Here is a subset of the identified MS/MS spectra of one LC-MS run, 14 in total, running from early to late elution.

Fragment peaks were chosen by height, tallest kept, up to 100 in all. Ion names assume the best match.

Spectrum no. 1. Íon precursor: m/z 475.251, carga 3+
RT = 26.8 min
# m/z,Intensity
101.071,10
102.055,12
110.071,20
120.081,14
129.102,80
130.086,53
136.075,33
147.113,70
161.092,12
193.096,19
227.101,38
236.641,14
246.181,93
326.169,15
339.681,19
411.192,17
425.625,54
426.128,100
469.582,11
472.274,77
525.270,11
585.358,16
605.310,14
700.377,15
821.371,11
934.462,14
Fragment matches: 102.055 a1; 110.071 H immonium; 129.102 y1-H2O; 130.086 y1-NH3; 147.113 y1; 227.101 int(PE); 236.641 y4²⁺; 246.181 y2; 326.169 int(DLP); 411.192 b7-H2O²⁺; 472.274 y4; 525.270 b9²⁺; 585.358 y5; 821.371 b7-H2O; 934.462 b8-H2O
Matches:
1) ESHKELDLPEVK: confident, 99%
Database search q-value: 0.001; Protein match: DNA-directed RNA polymerase I subunit RPA43 (RPA43, P46669); Protein's organism: Saccharomyces cerevisiae

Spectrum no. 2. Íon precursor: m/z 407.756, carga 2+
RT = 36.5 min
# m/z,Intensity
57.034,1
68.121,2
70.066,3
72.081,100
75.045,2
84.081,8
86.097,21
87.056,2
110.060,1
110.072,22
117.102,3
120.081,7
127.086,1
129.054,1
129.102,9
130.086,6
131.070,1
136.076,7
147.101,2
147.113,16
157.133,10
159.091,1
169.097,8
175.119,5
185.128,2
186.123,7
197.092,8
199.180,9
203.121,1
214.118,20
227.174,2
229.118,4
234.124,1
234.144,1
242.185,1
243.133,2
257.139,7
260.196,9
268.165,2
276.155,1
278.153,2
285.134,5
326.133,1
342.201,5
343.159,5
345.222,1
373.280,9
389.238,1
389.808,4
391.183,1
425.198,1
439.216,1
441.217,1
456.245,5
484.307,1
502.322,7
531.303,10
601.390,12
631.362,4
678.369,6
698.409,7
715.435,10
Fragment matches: 72.081 V immonium; 84.081 K-NH3 immonium; 86.097 L/I immonium; 87.056 N immonium; 129.102 y1-H2O; 130.086 y1-NH3; 147.113 y1; 186.123 a2; 197.092 b2-NH3; 199.180 int(LL-CO); 214.118 b2; 227.174 int(LL); 229.118 int(VE); 242.185 y2-H2O; 243.133 int(EL); 260.196 y2; 342.201 int(VEL); 343.159 int(NVE); 373.280 y3; 425.198 b4-NH3; 456.245 int(NVEL); 484.307 y4-H2O; 502.322 y4; 601.390 y5; 698.409 y6-NH3; 715.435 y6
Matches:
1) VNVELLK: confident, 99%
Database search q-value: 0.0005; Protein match: Nonsense-mediated mRNA decay factor EBS1 (EBS1, Q03466); Protein's organism: Saccharomyces cerevisiae

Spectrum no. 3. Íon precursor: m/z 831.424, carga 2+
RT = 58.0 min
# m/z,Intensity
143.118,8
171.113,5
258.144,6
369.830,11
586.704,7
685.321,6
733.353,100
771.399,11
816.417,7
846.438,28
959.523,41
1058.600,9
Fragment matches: 143.118 a2; 171.113 b2; 258.144 b3; 685.321 b8-H2O; 733.353 y7; 816.417 b9; 846.438 y8; 959.523 y9; 1058.600 y10
Matches:
1) GLSSDGSVIIPVDMSGK: probable, 90%
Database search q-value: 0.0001; Protein match: Cleavage factor two protein 2 (CFT2, Q12102); Protein's organism: Saccharomyces cerevisiae

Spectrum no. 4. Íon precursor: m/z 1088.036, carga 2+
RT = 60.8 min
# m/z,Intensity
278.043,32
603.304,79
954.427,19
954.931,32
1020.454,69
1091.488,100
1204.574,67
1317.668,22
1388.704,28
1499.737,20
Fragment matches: 603.304 y6; 1020.454 y10; 1091.488 y11; 1204.574 y12; 1317.668 y13; 1388.704 y14; 1499.737 y15-NH3
Matches:
1) ALSSNWQALLASESNPTSNGK: probable, 90%
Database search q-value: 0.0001; Protein match: RNA exonuclease 4 (REX4, Q08237); Protein's organism: Saccharomyces cerevisiae

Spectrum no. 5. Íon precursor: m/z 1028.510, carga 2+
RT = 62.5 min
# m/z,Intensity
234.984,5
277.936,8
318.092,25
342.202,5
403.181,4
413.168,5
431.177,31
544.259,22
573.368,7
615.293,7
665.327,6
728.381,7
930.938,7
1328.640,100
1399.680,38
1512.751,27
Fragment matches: 318.092 b3; 342.202 int(DLI); 403.181 a4; 413.168 b4-H2O; 431.177 b4; 544.259 b5; 573.368 y5; 728.381 b7; 1328.640 y12; 1399.680 y13; 1512.751 y14
Matches:
1) SDDLILAPEENNGDTALLR: probable, 90%
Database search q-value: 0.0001; Protein match: RNA polymerase I termination factor (NSI1, Q12457); Protein's organism: Saccharomyces cerevisiae

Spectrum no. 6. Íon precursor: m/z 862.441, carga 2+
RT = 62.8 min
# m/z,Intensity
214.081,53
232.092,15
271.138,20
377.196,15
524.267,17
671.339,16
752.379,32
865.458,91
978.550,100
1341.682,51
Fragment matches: 214.081 b3-H2O; 232.092 b3; 377.196 y3; 524.267 y4; 752.379 y6; 865.458 y7; 978.550 y8
Matches:
1) SSGASENLIIVEFTEK: probable, 90%
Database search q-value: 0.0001; Protein match: Nucleolar complex protein 4 (NOC4, Q06512); Protein's organism: Saccharomyces cerevisiae

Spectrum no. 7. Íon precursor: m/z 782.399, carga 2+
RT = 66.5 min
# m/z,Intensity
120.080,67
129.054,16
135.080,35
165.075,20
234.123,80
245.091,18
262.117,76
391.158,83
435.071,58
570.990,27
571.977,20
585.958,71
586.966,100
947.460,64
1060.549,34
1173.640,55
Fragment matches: 120.080 F immonium; 234.123 a2; 245.091 b2-NH3; 262.117 b2; 391.158 b3; 947.460 y8; 1060.549 y9; 1173.640 y10
Matches:
1) NFELLDDTDIQLK: probable, 90%
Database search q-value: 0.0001; Protein match: Vacuolar protein sorting-associated protein 3 (VPS3, P23643); Protein's organism: Saccharomyces cerevisiae

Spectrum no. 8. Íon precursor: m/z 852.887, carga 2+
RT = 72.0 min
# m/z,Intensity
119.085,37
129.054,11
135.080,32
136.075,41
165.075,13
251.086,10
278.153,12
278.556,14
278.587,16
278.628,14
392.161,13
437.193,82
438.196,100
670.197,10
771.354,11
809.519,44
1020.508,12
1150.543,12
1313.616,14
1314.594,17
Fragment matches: 136.075 Y immonium; 278.153 y2; 392.161 b3; 771.354 y12²⁺; 1150.543 y9; 1313.616 y10
Matches:
1) YPMYMQLEEELMK: probable, 90%
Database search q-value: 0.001; Protein match: Mediator of RNA polymerase II transcription subunit 6 (MED6, P38782); Protein's organism: Saccharomyces cerevisiae

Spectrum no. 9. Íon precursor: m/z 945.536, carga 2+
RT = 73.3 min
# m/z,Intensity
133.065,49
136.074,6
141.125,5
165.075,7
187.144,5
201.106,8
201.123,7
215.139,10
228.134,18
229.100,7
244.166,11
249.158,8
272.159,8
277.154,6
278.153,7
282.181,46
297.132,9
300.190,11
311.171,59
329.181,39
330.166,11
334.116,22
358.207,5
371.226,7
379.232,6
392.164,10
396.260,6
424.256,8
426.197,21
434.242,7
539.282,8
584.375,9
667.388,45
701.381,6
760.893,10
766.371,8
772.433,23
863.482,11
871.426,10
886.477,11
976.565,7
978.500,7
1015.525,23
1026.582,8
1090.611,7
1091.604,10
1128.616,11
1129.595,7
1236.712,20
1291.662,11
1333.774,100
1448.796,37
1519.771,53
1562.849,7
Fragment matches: 187.144 int(LT-CO); 215.139 int(LT); 228.134 b3; 244.166 y2; 272.159 int(GLT); 311.171 b4-H2O; 329.181 b4; 330.166 int(TID); 358.207 y3; 424.256 b5-H2O; 539.282 b6-H2O; 584.375 y5; 667.388 y12²⁺; 772.433 y14-H2O²⁺; 1026.582 y9; 1236.712 y11; 1333.774 y12; 1448.796 y13
Matches:
1) GGLTIDPPIDEVVLLNPK: confident, 99%
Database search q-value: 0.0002; Protein match: Chromosome transmission fidelity protein 18 (CTF18, P49956); Protein's organism: Saccharomyces cerevisiae

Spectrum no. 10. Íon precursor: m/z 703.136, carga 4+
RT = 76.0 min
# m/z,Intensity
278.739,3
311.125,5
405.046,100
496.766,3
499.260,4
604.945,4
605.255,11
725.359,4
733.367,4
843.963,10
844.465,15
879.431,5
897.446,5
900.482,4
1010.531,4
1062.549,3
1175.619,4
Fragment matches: 496.766 b9-H2O²⁺; 499.260 b4; 725.359 b6; 733.367 y6; 843.963 y15²⁺; 844.465 y15²⁺ iso1; 879.431 b8-H2O; 897.446 b8; 1010.531 b9; 1175.619 y10
Matches:
1) RINDPEATLLPTLSLLESLDDEKVK: probable, 90%
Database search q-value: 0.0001; Protein match: Protein SSD1 (SSD1, P24276); Protein's organism: Saccharomyces cerevisiae

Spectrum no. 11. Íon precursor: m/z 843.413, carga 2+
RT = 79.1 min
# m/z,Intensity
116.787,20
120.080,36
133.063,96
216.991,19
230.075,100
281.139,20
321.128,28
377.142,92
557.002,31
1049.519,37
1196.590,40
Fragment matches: 120.080 F immonium; 230.075 b2; 377.142 b3; 1049.519 y9; 1196.590 y10
Matches:
1) DNFLFDFNTNPLTK: probable, 90%
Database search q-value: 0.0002; Protein match: DNA endonuclease SAE2 (SAE2, P46946); Protein's organism: Saccharomyces cerevisiae

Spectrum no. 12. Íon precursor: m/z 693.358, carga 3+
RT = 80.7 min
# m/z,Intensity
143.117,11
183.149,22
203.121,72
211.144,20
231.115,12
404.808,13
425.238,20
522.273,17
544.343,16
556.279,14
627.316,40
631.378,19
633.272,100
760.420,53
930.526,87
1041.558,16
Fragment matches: 183.149 int(PI-CO); 203.121 a2; 211.144 int(PI); 231.115 b2; 425.238 int(PIVD); 544.343 y5; 556.279 int(PIVDM); 627.316 int(PIVDMA); 631.378 y6; 760.420 y7; 930.526 y9; 1041.558 y10-NH3
Matches:
1) MVPIVDMAYQGLESGNLLK: probable, 90%
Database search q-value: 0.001; Protein match: Aspartate aminotransferase, mitochondrial (AAT1, Q01802); Protein's organism: Saccharomyces cerevisiae

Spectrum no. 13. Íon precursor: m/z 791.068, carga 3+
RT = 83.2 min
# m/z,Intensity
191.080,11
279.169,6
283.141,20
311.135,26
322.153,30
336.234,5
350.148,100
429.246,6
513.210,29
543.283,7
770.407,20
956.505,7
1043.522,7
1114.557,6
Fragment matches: 429.246 y4; 543.283 y5; 770.407 y7; 956.505 y8; 1043.522 y9; 1114.557 y10
Matches:
1) ENSTADLLVNSLASWVQNPNAK: probable, 90%
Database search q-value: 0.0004; Protein match: DNA polymerase epsilon catalytic subunit A (POL2, P21951); Protein's organism: Saccharomyces cerevisiae

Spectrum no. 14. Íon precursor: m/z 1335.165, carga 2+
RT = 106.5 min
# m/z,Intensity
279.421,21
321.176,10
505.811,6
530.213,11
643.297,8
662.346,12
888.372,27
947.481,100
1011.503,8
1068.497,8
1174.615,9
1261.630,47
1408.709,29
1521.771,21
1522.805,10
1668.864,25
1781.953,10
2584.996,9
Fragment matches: 321.176 y3; 530.213 b5; 643.297 b6; 662.346 y6; 888.372 b8; 947.481 y9; 1174.615 y11; 1261.630 b11; 1408.709 b12; 1521.771 y14; 1668.864 y15; 1781.953 y16
Matches:
1) DIDDALNMLFLFSNLPSTNQVSSK: probable, 90%
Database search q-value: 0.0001; Protein match: Pescadillo homolog (NOP7, P53261); Protein's organism: Saccharomyces cerevisiae

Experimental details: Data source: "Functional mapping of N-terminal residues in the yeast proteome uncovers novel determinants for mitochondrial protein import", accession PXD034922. The sample derives from Saccharomyces cerevisiae. The study tests whether N-terminal acetyltransferases NatA, NatB and NatC bind translating ribosomes that make specific sets of proteins, especially mitochondrial precursors for NatC. Protein A-tagged catalytic subunits (Ard1p, Nat3p, Mak3p) were immunoprecipitated by selective translating ribosome affinity purification, with an untagged strain as control. Co-purified proteins were identified by label-free LC-MS/MS in two independent experiments. Recorded for this sample: strain: BY4741; material: cells; genotype: NAT3-protein A tagged; treatment: bait Nat3p (NatB); extract: IgG affinity purification of translating ribosomes (sel-TRAP). Proteins were cut into peptides with trypsin. The spectra come from Q Exactive, and fragmentation was by HCD.